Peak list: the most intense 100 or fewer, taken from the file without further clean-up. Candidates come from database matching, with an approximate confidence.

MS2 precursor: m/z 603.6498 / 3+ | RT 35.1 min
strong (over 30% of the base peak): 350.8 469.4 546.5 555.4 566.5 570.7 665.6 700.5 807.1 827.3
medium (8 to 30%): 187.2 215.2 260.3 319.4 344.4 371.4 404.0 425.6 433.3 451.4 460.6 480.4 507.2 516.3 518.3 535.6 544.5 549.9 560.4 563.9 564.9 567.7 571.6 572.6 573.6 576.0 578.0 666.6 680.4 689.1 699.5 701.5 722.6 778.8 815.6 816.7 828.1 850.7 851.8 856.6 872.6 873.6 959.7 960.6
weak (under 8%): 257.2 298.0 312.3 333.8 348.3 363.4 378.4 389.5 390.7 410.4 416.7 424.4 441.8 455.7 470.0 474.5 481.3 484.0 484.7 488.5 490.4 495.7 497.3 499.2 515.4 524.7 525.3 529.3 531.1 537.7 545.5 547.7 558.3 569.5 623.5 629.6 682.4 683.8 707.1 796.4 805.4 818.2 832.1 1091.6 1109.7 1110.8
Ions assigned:
ion	m/z
y3 +GSR	319.4
y4 +N	433.3
y5 +L	546.5
y7 +PG	700.5
y7(2+)	350.8
y8 +D	815.6
y9 +G	872.6
y10 +S	959.7
y10(2+)	480.4
y11(2+) +Q	544.5
y18(2+)	827.3
b4	424.4
b7 +GLA	665.6
b8 +G	722.6
b9 +Q	850.7
b10(2+) +S	469.4
b12 +GD	1109.7
b12(2+)	555.4
b15(2+) +PGL	689.1
y11-18(2+)	535.6
b10-18(2+)	460.6
a6	566.5
y5 iso1	547.7
b7 iso1	666.6
y7 iso1	701.5
b9 iso1	851.8
y10 iso1	960.6
Ranking:
1. RGPIGLAGQSGDPGLNGSR (prob. 0.99)
Modifications: none | Molecular formula: C74H125N27O26 | Calculated mass: 1807.9289 Da | Matched intensity: 49% | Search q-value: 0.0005 | Neutral mass: 1807.928 Da

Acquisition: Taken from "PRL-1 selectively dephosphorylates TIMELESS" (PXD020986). The sample was taken from Drosophila melanogaster. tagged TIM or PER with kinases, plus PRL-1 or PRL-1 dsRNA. Recorded for this sample: strain: S2; material: cells, immunoprecipitated gel band. The digestion used trypsin. Fragmentation by CID; spectra measured on LTQ Orbitrap Elite. Fragment m/z values are accurate only to about 0.5.